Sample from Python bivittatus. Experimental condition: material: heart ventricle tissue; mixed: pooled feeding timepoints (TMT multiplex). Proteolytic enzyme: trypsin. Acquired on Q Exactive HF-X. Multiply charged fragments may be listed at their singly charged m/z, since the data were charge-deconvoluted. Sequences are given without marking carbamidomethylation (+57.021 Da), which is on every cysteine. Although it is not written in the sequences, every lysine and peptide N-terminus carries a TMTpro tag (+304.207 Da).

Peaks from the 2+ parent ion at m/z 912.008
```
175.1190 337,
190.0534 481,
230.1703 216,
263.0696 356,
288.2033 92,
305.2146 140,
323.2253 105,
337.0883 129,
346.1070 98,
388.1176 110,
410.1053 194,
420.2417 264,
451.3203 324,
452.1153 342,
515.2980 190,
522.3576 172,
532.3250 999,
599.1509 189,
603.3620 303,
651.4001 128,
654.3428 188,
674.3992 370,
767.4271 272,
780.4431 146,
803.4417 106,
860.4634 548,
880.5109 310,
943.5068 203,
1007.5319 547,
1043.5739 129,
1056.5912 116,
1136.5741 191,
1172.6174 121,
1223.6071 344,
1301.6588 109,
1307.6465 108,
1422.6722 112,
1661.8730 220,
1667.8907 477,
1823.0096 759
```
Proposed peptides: {"DFSLLYEEAK": "very strong, 99%"}
Mods: only the fixed ones | Elemental formula: C72[13C]14H133N13[15N]4O25 | Backbone bonds with an ion: 8 of 9 | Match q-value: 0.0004 | From protein: BTB/POZ domain-containing protein KCTD15 isoform X3 (KCTD15, A0A9F2WKV4) | Residues: 150-159 | Stretches of unproven order: F2-S3
Assignments: 451.3203 is y1+, 522.3576 is y2+, 651.4001 is y3+, 780.4431 is y4+, 943.5068 is y5+, 1056.5912 is y6+, 420.2417 is b1+, 654.3428 is b3+, 767.4271 is b4+, 880.5109 is b5+, 1043.5739 is b6+, 1172.6174 is b7+, 1301.6588 is b8+, 1823.0096 is precursor+, 305.2146 is cleaved tag